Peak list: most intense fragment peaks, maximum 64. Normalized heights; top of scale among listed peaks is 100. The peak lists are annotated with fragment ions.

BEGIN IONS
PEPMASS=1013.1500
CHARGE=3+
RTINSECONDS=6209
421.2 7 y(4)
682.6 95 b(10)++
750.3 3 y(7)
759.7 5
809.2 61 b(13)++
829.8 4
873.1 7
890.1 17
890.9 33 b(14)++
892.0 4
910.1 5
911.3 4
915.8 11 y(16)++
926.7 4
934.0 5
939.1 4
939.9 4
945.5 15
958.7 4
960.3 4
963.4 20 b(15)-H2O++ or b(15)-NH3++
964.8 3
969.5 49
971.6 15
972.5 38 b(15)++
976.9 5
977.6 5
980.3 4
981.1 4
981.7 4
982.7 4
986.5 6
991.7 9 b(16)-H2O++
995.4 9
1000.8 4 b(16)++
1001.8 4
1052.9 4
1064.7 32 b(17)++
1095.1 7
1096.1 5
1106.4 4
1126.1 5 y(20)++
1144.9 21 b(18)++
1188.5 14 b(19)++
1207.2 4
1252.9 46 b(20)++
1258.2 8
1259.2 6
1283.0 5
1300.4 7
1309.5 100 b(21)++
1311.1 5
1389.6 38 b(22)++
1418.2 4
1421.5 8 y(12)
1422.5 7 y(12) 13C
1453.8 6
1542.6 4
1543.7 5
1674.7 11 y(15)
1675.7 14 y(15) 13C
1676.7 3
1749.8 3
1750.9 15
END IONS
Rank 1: [+229.1629]-LNQTTFTATRPGVYYGQC[+57.0215]SEIC[+57.0215]GAN (secure, 99%)
Modified residues: a TMT 6/10/11-plex tag on the N-terminus, carbamidomethylation on C18 and carbamidomethylation on C22; Molecular formula: C127[13C]4H202N35[15N]O43S2; Mass error: +0.3 ppm; Organism: Homo sapiens; Cleavage: one end was not made by the enzyme

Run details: Organism of origin: Homo sapiens. Cells and islets lysed, FASP digestion, TMT 11-plex labelling, offline basic pH reversed-phase fractionation into 12 fractions; nanoLC (Accucore C18, 2.5 h gradient) on Orbitrap Fusion with multi-notch SPS-MS3 quantification. Sample conditions: run type: fraction series; material: hiPSC-derived pancreatic endocrine cells and adult pancreatic islets (mixed in TMT pool); extract: basic pH reversed-phase peptide fraction. Digestion of the proteins employed trypsin. The mass spectrometer used was Orbitrap Fusion, with CID as the fragmentation method. Fragments were measured at unit resolution, so match them within 0.5 m/z.